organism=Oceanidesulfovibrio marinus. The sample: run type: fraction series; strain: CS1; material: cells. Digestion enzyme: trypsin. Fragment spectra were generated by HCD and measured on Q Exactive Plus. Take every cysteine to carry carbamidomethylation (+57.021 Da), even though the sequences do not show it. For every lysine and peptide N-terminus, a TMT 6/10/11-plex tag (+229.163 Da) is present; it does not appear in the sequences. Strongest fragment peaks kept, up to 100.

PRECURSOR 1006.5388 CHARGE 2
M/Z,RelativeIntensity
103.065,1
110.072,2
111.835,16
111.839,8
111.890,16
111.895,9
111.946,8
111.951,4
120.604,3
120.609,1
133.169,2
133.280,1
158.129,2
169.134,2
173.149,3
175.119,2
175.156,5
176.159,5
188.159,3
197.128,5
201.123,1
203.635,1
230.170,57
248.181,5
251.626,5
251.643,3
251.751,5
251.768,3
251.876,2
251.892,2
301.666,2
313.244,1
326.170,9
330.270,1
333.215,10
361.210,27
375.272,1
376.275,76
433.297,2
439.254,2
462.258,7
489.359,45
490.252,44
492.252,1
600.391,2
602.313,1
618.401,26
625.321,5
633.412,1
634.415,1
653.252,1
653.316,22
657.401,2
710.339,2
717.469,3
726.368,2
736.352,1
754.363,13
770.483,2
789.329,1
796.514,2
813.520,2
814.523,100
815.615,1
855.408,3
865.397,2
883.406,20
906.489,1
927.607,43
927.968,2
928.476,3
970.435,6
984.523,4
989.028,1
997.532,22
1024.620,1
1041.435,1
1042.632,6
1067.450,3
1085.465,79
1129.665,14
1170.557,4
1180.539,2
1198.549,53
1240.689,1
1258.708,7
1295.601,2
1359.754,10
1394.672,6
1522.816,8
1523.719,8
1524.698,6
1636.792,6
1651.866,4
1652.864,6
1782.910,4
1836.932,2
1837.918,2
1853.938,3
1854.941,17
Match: MEYTESDIPVEIK
Assignment confidence: 0.99
Mods: only the fixed ones; Theoretical neutral mass: 2011.0589 Da; Intensity explained: 81%; Backbone bonds with an ion: 12 of 12; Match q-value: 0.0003; Source protein: Uncharacterized protein (DQK91_11690, A0A6P1ZI58); Protein positions: 17-29; Measured neutral mass: 2011.063 Da; Termini: one end was not made by the enzyme
Peak annotations: 376.275 [y_1], 489.359 [y_2], 618.401 [y_3], 717.469 [y_4], 814.523 [y_5], 927.607 [y_6], 1042.632 [y_7], 1129.665 [y_8], 1258.708 [y_9], 1359.754 [y_10], 1522.816 [y_11], 1651.866 [y_12], 361.210 [b_1], 490.252 [b_2], 653.316 [b_3], 754.363 [b_4], 883.406 [b_5], 970.435 [b_6], 1085.465 [b_7], 1198.549 [b_8], 1295.601 [b_9], 1394.672 [b_10], 1523.719 [b_11], 1636.792 [b_12], 600.391 [y_3-18], 796.514 [y_5-18], 1024.620 [y_7-18], 1240.689 [y_9-18], 736.352 [b_4-18], 865.397 [b_5-18], 1067.450 [b_7-18], 1180.539 [b_8-18], 333.215 [a_1], 462.258 [a_2], 625.321 [a_3], 726.368 [a_4], 855.408 [a_5], 1170.557 [a_8], 997.532 [prec-18^2+], 169.134 [int PV-28], 197.128 [int PV], 326.170 [int DIP], 439.254 [int IPVE], 230.170 [intact tag], 1652.864 [y_12 M+1]